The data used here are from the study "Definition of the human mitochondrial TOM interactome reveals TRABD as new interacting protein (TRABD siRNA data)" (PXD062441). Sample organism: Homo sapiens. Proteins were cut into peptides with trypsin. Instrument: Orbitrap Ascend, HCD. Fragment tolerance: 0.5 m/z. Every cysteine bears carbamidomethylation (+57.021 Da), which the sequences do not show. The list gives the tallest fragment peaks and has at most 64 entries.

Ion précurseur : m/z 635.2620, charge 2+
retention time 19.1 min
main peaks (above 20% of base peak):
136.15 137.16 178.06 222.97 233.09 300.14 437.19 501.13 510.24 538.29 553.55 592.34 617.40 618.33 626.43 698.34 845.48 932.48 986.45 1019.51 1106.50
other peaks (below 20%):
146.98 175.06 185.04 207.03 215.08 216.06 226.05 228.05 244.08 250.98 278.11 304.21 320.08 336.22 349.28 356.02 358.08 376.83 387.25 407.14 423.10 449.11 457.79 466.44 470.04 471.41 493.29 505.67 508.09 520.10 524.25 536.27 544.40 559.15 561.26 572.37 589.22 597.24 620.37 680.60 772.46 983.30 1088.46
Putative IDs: {"YSSSFCTHDR[+10.0083]": "very high, 99%"}
Mods: a heavy SILAC label on R10; Elemental formula: C46[13C]6H74N12[15N]4O19S; Calculated monoisotopic mass: 1268.5120 Da; Matched intensity: 41%; Protein: Thymidine kinase, cytosolic (TK1, P04183); Residues: 61-70; Species: Homo sapiens; Residues whose order the peaks leave open: none
Fragment matches: 185.04 is y1 | 233.09 is b2-18 | 300.14 is y2 | 320.08 is b3-18 | 407.14 is b4-18 | 437.19 is y3 | 510.24 is y8^2+ | 538.29 is y4 | 572.37 is b5 | 626.43 is precursor-18^2+ | 698.34 is y5 | 845.48 is y6 | 932.48 is y7 | 1019.51 is y8 | 1088.46 is y9-18 | 1106.50 is y9